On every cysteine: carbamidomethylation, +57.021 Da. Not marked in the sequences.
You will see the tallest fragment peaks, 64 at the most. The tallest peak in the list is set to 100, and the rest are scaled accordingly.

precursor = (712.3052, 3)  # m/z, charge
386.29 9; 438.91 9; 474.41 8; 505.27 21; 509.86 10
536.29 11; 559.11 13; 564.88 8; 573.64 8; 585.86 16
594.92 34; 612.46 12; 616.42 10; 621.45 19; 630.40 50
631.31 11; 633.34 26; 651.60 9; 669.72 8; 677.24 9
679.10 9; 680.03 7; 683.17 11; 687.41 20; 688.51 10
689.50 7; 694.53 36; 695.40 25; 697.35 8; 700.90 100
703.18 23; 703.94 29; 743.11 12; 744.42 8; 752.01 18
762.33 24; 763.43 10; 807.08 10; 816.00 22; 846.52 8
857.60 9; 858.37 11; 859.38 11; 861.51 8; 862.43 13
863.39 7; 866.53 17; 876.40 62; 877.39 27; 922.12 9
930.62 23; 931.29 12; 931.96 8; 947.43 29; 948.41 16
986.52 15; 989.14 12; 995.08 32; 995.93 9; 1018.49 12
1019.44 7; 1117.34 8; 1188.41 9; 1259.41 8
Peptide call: GKEEGEEN[Deamidated]DQAANEQTEQK (0.75); other (0.25)
Neutral mass: 2133.894 Da
Fragment assignments: {"438.91": "y7++", "474.41": "y8++", "505.27": "y4", "509.86": "y9++", "564.88": "y10-H2O++", "573.64": "y10++", "585.86": "b11-H2O++", "594.92": "b11++", "621.45": "b12-H2O++", "630.40": "b12++", "633.34": "y5", "687.41": "b13++", "752.01": "b14++", "762.33": "y6", "763.43": "y6 13C", "816.00": "b15++", "846.52": "y15++", "858.37": "y7-H2O", "866.53": "b16++", "876.40": "y7", "877.39": "y7 13C", "947.43": "y8", "948.41": "y8 13C", "995.08": "b18++", "1018.49": "y9", "1019.44": "y9 13C", "1117.34": "b10", "1188.41": "b11", "1259.41": "b12"}

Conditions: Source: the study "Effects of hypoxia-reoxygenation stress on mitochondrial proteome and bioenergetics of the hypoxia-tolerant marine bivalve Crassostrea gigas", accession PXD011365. Sample species: Magallana gigas. Recorded for this sample: material: gill mitochondria; extract: phosphoprotein-enriched mitochondrial proteins. The protein sample was treated with trypsin for digestion. The fragment scans are low resolution (about ±0.5 m/z).